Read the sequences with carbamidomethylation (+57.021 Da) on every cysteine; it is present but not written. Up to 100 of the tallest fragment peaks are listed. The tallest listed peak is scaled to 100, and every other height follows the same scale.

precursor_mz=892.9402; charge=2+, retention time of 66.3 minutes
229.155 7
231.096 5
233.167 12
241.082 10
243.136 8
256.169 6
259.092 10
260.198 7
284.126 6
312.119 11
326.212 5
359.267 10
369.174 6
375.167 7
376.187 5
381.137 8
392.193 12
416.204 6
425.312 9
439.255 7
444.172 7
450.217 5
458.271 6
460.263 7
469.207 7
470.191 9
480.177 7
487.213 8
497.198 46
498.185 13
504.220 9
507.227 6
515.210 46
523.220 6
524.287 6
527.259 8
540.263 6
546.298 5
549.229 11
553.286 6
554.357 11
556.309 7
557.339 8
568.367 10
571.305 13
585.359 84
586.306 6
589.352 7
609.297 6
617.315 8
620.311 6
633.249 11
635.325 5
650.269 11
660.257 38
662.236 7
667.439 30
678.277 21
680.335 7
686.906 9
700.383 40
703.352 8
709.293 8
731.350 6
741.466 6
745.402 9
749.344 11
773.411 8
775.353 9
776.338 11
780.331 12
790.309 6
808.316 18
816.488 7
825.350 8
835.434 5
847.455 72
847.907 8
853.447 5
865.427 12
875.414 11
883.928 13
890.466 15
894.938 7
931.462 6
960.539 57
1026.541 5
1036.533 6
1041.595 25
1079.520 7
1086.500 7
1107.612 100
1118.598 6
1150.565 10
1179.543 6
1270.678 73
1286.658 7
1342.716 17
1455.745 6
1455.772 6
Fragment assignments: 260.198: y2, 359.267: y3, 585.359: y5, 700.383: y6, 847.455: y7, 960.539: y8, 1107.612: y9, 1270.678: y10, 1455.745: y12, 259.092: b2, 444.172: b4, 515.210: b5, 678.277: b6, 825.350: b7, 241.082: b2-H2O, 312.119: b3-H2O, 497.198: b5-H2O, 498.185: b5-NH3, 660.257: b6-H2O, 808.316: b7-NH3, 231.096: a2, 487.213: a5, 883.928: precursor-H2O^2+, 376.187: int LFD, 439.255: int PEVI
Possible peptides:
* EEANAYFLFDPEVIK | very strong
Modifications: none | Formula: C84H121N17O26 | Precursor error: -0.6 ppm | Share of listed intensity explained: 53%

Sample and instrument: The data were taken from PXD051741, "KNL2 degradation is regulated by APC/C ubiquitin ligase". Sample source (organism): Arabidopsis thaliana. Conditions of this sample: extract: IgG bead affinity purification, in-gel tryptic digest. Digested with trypsin. MS/MS acquired on maXis.